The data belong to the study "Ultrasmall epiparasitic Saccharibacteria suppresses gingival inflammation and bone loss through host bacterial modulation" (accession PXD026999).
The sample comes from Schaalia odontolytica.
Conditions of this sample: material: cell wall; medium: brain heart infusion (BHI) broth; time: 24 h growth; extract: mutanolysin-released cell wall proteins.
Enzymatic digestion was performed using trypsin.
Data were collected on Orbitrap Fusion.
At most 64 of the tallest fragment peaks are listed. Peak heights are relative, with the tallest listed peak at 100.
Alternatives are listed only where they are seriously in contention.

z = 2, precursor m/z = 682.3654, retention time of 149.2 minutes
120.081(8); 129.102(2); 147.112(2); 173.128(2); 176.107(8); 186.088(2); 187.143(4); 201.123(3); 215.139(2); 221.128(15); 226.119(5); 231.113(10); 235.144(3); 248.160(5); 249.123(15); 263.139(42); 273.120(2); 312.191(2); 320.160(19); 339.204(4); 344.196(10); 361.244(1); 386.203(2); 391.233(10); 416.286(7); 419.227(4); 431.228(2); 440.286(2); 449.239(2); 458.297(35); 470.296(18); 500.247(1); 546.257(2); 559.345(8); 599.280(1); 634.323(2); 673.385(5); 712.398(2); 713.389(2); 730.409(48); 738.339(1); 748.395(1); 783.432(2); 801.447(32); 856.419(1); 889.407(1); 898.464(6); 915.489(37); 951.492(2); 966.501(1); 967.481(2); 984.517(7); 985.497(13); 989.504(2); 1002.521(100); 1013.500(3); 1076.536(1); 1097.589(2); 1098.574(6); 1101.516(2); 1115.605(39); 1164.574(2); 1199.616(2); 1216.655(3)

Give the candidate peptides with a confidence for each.
FTISNAGNTPLTK
Certainty: almost certain, 99%
Close rivals: n/a

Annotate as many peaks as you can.
120.08: Imm-F; 129.10: y1-H2O; 147.11: y1; 173.13: internal IS-CO; 186.09: internal NA; 187.14: internal TI-CO; 201.12: internal IS; 215.14: internal TI; 221.13: a2; 231.11: b2-H2O; 248.16: y2; 249.12: b2; 273.12: internal SNA; 312.19: internal TPL; 344.20: b3-H2O; 361.24: y3; 386.20: internal ISNA; 431.23: b4-H2O; 440.29: y4-H2O; 449.24: b4; 458.30: y4; 546.26: b5-NH3; 559.35: y5; 634.32: b6; 673.39: y6; 712.40: y7-H2O; 713.39: y7-NH3; 730.41: y7; 783.43: y8-H2O; 801.45: y8; 889.41: b9-NH3; 898.46: y9-NH3; 915.49: y9; 984.52: y10-H2O; 985.50: y10-NH3; 1002.52: y10; 1097.59: y11-H2O; 1115.61: y11; 1216.66: y12

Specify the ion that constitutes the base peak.
The ion y10 accounts for m/z 1002.521: the last 10 residues (SNAGNTPLTK), charge 1+.

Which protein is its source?
Collagen-binding protein (APY09_01955, A0A0V8RYL5), residues 841 to 853; it is shared, with other genes numbering 2.